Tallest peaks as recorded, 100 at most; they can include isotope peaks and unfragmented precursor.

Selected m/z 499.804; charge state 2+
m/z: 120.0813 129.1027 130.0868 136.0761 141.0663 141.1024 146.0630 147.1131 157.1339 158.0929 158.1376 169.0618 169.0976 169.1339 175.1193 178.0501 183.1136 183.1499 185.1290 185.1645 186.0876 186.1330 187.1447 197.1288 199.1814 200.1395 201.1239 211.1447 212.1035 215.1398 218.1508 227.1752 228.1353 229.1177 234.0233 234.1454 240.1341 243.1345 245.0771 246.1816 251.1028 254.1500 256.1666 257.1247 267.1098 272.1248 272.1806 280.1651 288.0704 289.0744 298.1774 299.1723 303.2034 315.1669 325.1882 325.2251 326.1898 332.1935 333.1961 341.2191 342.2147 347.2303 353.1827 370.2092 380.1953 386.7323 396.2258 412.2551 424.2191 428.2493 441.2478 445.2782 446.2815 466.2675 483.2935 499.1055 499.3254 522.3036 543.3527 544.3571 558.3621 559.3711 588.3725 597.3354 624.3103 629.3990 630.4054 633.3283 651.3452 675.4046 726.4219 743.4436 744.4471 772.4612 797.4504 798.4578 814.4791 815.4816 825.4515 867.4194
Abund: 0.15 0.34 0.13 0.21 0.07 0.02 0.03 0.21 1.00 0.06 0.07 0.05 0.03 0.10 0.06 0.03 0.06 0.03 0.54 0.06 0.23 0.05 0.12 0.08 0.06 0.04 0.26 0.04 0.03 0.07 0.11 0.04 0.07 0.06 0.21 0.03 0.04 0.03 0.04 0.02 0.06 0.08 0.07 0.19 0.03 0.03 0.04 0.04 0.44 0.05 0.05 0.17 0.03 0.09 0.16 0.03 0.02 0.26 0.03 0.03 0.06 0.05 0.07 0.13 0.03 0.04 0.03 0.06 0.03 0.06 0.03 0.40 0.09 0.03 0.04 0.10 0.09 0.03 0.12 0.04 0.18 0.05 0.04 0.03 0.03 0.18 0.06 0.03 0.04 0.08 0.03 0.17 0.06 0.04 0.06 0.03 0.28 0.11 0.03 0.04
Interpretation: ALANAILNAK
ID confidence: firm, 99%
Molecular formula: C44H79N13O13
Monoisotopic mass: 997.5920 Da
Share of listed intensity explained: 62%
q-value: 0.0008
Neutral mass: 997.593 Da
Peak annotations:
129.1027,y1-H2O
130.0868,y1-NH3
147.1131,y1
157.1339,a2
158.0929,int(AN-CO)
158.1376,a2 isotope
185.1290,b2
186.0876,int(AN)
186.1330,b2 isotope
199.1814,int(IL-CO)
200.1395,y2-H2O
201.1239,y2-NH3
218.1508,y2
227.1752,int(IL)
228.1353,int(LN)
256.1666,b3
257.1247,int(ANA)
299.1723,int(LAN)
315.1669,y3-NH3
332.1935,y3
333.1961,y3 isotope
341.2191,int(ILN)
342.2147,a4
353.1827,b4-NH3
370.2092,b4
412.2551,int(NAIL)
424.2191,b5-NH3
428.2493,y4-NH3
441.2478,b5
445.2782,y4
446.2815,y4 isotope
558.3621,y5
629.3990,y6
630.4054,y6 isotope
726.4219,y7-NH3
743.4436,y7
744.4471,y7 isotope
797.4504,y8-NH3
798.4578,y8-NH3 isotope
814.4791,y8
815.4816,y8 isotope

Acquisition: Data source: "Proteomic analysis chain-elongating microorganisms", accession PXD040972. Sample details: organism: Clostridium kluyveri-dominated enrichment culture; material: cell pellet; medium: mineral medium. The digestion used trypsin. Spectra were acquired by HCD fragmentation; the instrument was Q Exactive.